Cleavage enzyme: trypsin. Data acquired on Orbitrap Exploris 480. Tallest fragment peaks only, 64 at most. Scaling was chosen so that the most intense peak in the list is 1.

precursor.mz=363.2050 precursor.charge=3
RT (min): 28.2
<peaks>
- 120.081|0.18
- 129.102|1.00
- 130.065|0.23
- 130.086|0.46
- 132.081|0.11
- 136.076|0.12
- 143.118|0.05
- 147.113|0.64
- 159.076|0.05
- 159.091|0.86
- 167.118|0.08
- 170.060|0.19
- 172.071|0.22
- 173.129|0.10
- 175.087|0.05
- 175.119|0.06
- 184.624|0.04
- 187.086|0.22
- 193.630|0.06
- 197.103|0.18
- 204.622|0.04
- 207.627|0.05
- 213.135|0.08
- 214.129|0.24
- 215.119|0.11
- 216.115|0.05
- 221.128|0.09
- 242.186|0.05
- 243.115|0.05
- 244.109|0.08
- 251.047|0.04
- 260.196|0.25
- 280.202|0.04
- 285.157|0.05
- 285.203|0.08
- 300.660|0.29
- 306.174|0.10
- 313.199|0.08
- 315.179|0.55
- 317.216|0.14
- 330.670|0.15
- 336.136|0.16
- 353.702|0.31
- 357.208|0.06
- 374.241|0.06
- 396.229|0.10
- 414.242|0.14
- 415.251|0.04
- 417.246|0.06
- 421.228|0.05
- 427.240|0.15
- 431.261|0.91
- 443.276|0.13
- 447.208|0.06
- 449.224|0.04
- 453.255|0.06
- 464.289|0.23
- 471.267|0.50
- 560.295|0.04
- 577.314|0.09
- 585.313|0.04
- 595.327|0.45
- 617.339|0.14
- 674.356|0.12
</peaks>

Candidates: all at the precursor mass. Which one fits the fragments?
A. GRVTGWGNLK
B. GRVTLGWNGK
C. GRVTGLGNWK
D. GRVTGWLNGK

A fits best.

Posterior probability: 99%
Fragment assignments:
147.11 y1
260.20 y2
374.24 y3
431.26 y4
617.34 y5
674.36 y6
214.13 b2
313.20 b3
414.24 b4
207.63 b4^2+
471.27 b5
129.10 y1-H2O
130.09 y1-NH3
242.19 y2-H2O
300.66 y5-NH3^2+
197.10 b2-NH3
453.26 b5-H2O
285.20 a3
159.08 int(TG)
172.07 int(GN)
216.12 int(GW-CO)
244.11 int(GW)
285.16 int(GNL)
159.09 W immonium